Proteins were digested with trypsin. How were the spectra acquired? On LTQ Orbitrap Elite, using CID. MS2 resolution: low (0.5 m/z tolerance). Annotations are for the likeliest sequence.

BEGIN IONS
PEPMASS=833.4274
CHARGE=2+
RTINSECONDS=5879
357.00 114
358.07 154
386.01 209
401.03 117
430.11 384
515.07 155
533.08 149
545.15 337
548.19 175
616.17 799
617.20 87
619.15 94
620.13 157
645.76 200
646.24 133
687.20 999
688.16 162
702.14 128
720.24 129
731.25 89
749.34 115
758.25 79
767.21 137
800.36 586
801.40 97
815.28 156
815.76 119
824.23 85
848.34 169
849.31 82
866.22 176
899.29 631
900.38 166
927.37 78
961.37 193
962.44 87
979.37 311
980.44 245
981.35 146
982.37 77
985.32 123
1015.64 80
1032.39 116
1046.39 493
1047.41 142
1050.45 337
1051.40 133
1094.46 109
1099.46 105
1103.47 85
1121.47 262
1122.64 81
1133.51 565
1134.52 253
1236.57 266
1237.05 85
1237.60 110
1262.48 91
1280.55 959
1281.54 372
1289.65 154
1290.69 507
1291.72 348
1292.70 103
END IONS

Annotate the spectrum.
430.11: y4, 545.15: y5 +D, 616.17: y6 +A, 687.20: y7 +A, 800.36: y8 +L, 899.29: y9 +V, 1046.39: y10 +F, 1133.51: y11 +S, 1280.55: y12 +F, 386.01: b5, 533.08: b6 +F, 620.13: b7 +S, 767.21: b8 +F, 866.22: b9 +V, 979.37: b10 +L, 1050.45: b11 +A, 1121.47: b12 +A, 1236.57: b13 +D, 1262.48: y12-H2O, 515.07: b6-H2O, 749.34: b8-H2O, 848.34: b9-H2O, 961.37: b10-H2O, 1032.39: b11-H2O, 1103.47: b12-H2O, 358.07: a5, 824.23: precursor-H2O++, 617.20: y6 iso1, 688.16: y7 iso1, 801.40: y8 iso1, 849.31: b9-H2O iso1, 900.38: y9 iso1, 962.44: b10-H2O iso1, 980.44: b10 iso1, 1047.41: y10 iso1, 1051.40: b11 iso1, 1122.64: b12 iso1, 1134.52: y11 iso1, 1281.54: y12 iso1

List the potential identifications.
GASGIFSFVLAADGPEK (prob. 99%)